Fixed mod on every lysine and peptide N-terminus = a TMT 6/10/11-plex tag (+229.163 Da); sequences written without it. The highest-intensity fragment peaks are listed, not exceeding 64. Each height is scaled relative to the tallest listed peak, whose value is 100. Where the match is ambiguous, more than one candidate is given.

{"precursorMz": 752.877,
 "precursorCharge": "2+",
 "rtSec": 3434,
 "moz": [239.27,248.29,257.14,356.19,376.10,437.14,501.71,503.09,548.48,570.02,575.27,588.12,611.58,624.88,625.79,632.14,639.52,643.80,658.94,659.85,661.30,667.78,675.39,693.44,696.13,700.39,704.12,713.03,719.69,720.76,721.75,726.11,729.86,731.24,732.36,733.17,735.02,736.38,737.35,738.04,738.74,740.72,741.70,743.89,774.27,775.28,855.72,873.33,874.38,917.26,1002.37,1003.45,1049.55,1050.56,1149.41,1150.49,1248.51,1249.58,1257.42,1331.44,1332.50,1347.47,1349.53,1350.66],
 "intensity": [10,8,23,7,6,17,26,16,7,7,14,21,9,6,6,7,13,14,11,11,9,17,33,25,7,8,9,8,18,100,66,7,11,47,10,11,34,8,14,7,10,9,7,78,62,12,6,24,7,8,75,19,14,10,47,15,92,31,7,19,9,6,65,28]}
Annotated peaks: b10 (1248.51), prec-H2O 2+ (743.89), b8 (1002.37), b11 (1349.53), b6 (774.27), y6 (731.24), b9 (1149.41), b10 isotope (1249.58), b11 isotope (1350.66), b7 (873.33), y2 (257.14), b4 (588.12), b8 isotope (1003.45), y4 (503.09), b9 isotope (1150.49), b6 isotope (775.28), y6 isotope (732.36), y8 (917.26), y5 (632.14), y3 (356.19), b7 isotope (874.38)
First choice: ATGEADVEFVTH (confidence 0.99)
Elemental formula: C63[13C]4H102N15[15N]O23
Calculated mass: 1503.7408 Da
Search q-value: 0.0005
Protein: Heterogeneous nuclear ribonucleoprotein H3 (HNRNPH3, P31942)
Protein positions: 233-244
Protein's organism: Homo sapiens
Precursor neutral mass: 1503.739 Da
Peptide ends: one end was not made by the enzyme

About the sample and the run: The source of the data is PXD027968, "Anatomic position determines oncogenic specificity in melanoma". Sample species: Homo sapiens. The sample: strain: WM3918; material: melanoma cells; genotype: CRKL overexpression; extract: anti-V5 immunoprecipitation; multiplexed groups: V5-tagged CRKL bait (6 replicates) and untagged CRKL control (5 replicates). Enzymatic digestion was performed using trypsin. The mass spectrometer used was Orbitrap Fusion Lumos, with CID as the fragmentation method. Fragment m/z values are accurate only to about 0.5.